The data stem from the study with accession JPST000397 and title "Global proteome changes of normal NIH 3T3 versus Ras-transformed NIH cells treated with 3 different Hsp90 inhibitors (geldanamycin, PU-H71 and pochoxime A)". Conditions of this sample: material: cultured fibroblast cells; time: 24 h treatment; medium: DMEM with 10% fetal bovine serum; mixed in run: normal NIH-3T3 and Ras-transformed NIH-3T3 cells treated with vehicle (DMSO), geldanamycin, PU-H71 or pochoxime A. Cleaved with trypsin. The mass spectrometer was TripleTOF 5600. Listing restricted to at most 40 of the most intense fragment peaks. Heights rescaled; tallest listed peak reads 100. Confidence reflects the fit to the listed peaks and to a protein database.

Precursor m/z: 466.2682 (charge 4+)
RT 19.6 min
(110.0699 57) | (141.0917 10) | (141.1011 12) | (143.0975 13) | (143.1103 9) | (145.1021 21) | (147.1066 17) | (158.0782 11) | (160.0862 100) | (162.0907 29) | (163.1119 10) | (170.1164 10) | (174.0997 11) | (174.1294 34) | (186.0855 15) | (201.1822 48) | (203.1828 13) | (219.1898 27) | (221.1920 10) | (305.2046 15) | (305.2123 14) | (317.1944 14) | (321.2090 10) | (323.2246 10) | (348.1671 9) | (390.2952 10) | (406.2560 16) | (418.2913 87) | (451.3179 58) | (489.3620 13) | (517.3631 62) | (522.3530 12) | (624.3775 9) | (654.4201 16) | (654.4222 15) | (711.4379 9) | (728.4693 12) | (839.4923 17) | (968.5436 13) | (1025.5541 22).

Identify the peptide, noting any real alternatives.
(itraq8)-LVHGQEGLDSAK(itraq8), probability 99%

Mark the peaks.
imm H 110.0699, internal GQ 186.0855, whole tag 305.2123, a1 390.2952, b1 418.2913, y1 451.3179, a2 489.3620, b2 517.3631, y2 522.3530, b3 654.4222, b4 711.4379, b5 839.4923, b6 968.5436, b7 1025.5541

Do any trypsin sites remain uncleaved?
No missed sites.

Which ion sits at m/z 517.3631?
Identity of m/z 517.3631: b2 - the first 2 residues (LV), charge 1+.

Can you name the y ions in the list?
y1 and y2.

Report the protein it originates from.
Tyrosine--tRNA ligase, mitochondrial (Yars2, Q8BYL4), residues 351 to 362.